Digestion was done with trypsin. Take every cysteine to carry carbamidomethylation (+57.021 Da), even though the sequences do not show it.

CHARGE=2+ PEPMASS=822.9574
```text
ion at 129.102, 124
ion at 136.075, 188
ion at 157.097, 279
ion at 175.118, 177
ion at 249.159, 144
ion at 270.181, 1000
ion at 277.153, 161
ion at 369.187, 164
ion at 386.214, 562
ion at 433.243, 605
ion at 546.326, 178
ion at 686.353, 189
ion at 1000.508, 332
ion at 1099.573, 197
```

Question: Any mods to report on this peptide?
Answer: Yes; carbamylation on the N-terminus.

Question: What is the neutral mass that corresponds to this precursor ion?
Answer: Computed: 1643.900 Da. Method: (m/z − 1.00728) × 2.

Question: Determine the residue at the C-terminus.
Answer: Arginine, R.

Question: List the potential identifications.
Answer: [Carbamyl]-LIYLVSNLGSGVPNR (confidence 0.90)

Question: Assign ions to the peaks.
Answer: {"a(1)+": 129.10, "imm Y": 136.08, "b(1)+": 157.10, "y(1)+": 175.12, "internal-IY-CO": 249.16, "b(2)+": 270.18, "internal-IY": 277.15, "y(3)-NH3+": 369.19, "y(3)+": 386.21, "b(3)+": 433.24, "b(4)+": 546.33, "y(7)+": 686.35, "y(10)+": 1000.51, "y(11)+": 1099.57}

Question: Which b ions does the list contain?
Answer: b1, b2, b3 and b4.

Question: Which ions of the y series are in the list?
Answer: y1, y3, y7, y10 and y11.

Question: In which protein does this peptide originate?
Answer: Ig-like domain-containing protein (A0ABK0M6E7), residues 66 to 80; it is shared, with other genes numbering 1.